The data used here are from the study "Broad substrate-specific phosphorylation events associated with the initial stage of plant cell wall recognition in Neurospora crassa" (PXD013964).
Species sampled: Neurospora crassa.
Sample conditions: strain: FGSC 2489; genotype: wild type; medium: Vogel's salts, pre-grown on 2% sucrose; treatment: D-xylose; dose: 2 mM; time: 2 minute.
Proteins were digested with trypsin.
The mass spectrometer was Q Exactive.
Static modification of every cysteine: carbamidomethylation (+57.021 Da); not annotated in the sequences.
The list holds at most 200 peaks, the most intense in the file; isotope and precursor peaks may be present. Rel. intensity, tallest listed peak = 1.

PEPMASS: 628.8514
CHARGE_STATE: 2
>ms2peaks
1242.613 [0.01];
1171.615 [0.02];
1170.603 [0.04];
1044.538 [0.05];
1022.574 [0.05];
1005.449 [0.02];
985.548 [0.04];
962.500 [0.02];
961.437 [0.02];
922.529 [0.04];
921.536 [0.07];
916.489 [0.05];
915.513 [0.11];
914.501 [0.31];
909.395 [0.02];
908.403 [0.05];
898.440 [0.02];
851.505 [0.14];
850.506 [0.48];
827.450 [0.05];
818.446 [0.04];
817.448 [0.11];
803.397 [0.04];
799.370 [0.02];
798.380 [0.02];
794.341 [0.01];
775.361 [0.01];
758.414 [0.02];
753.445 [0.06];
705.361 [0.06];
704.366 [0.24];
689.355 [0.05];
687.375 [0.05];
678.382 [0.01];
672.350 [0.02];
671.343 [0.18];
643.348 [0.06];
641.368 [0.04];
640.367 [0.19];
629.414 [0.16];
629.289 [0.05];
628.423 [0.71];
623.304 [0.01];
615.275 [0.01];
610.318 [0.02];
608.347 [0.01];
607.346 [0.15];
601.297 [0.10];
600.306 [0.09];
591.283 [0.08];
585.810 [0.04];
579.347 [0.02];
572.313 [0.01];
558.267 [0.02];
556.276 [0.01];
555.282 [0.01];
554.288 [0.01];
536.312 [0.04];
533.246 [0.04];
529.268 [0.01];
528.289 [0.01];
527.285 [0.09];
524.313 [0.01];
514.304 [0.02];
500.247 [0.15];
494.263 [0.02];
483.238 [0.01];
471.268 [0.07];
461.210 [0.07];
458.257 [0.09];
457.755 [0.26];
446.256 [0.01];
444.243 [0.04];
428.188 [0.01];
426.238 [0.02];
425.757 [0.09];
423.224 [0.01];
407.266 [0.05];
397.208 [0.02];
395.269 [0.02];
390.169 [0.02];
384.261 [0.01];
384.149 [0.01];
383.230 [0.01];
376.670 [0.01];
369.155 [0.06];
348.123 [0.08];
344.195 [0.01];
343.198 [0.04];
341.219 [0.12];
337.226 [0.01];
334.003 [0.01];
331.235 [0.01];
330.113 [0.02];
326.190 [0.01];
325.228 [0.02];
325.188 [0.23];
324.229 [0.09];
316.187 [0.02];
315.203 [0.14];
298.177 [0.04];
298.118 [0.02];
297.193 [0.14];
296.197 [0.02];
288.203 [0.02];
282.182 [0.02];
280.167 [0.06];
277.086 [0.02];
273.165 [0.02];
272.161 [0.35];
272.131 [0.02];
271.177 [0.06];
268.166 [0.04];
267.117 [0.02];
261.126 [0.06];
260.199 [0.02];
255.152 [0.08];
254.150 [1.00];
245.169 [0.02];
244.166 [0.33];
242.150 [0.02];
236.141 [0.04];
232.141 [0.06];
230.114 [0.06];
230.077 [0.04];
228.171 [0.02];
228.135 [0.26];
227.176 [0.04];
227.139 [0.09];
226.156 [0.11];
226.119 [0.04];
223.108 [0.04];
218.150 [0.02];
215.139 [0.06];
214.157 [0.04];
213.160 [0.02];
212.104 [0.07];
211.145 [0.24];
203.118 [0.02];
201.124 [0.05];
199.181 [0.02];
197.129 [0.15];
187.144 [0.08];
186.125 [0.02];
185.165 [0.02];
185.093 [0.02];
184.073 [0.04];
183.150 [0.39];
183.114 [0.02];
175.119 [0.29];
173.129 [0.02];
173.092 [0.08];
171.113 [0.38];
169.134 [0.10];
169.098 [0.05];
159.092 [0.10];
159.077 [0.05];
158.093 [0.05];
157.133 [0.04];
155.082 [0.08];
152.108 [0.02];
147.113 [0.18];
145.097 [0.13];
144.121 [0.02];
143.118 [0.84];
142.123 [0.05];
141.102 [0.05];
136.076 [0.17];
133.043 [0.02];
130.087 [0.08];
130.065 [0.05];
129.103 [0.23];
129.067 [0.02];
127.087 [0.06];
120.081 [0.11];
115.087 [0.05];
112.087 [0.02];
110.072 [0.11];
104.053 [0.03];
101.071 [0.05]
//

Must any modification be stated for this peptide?
Yes. To report: oxidation on M8.

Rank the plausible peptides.
  GITAPILM[+15.9949]EAPK [99%]

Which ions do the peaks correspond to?
254.15 (b3-H2O) | 143.12 (a2) | 850.51 (y8-CH4SO) | 183.15 (internal-PI-CO) | 171.11 (b2) | 272.16 (b3) | 244.17 (y2) | 914.50 (y8) | 457.76 (y8++) | 704.37 (y6) | 211.15 (internal-PI) | 129.10 (y1-H2O) | 325.19 (b4-H2O) | 640.37 (y6-CH4SO) | 671.34 (internal-PILM[+15.9949]EA) | 147.11 (y1) | 197.13 (internal-IT-H2O) | 851.51 (y8-CH4SO iso1) | 315.20 (y3) | 297.19 (y3-H2O) | 145.10 (internal-TA-CO) | 817.45 (y7) | 226.16 (y2-H2O) | 324.23 (internal-PIL) | 527.29 (y5-CH4SO) | 600.31 (internal-PILM[+15.9949]E) | 458.26 (y8++ iso1) | 227.14 (y2-NH3) | 425.76 (y8-CH4SO++) | 130.09 (y1-NH3) | 173.09 (internal-TA) | 591.28 (y5) | 155.08 (internal-TA-H2O) | 187.14 (internal-IT-CO) | 348.12 (internal-M[+15.9949]EA) | 255.15 (b3-H2O iso1) | 921.54 (y9-CH4SO) | 461.21 (internal-LM[+15.9949]EA) | 261.13 (internal-LM[+15.9949]) | 215.14 (internal-IT) | 169.10 (internal-AP) | 141.10 (internal-AP-CO) | 818.45 (y7 iso1) | 298.18 (y3-NH3) | 985.55 (y9) | 641.37 (y6-CH4SO iso1) | 444.24 (y4) | 343.20 (b4) | 227.18 (internal-IL) | 104.05 (imm(M)) | 277.09 (internal-M[+15.9949]E) | 199.18 (internal-IL-CO) | 390.17 (internal-LM[+15.9949]E) | 144.12 (a2 iso1) | 426.24 (y4-H2O) | 273.17 (b3 iso1) | 282.18 (internal-API) | 672.35 (internal-PILM[+15.9949]EA iso1) | 245.17 (y2 iso1) | 395.27 (internal-APIL) | 330.11 (internal-M[+15.9949]EA-H2O) | 528.29 (y5-CH4SO iso1) | 383.23 (internal-ITAP) | 326.19 (b4-H2O iso1)

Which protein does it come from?
Mitochondrial 2-oxodicarboxylate carrier 1 (NCU04837, Q7S6J8), residues 74 to 85.

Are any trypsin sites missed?
Missed sites: 0.

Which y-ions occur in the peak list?
y1, y2, y3, y4, y5, y6, y7, y8 and y9.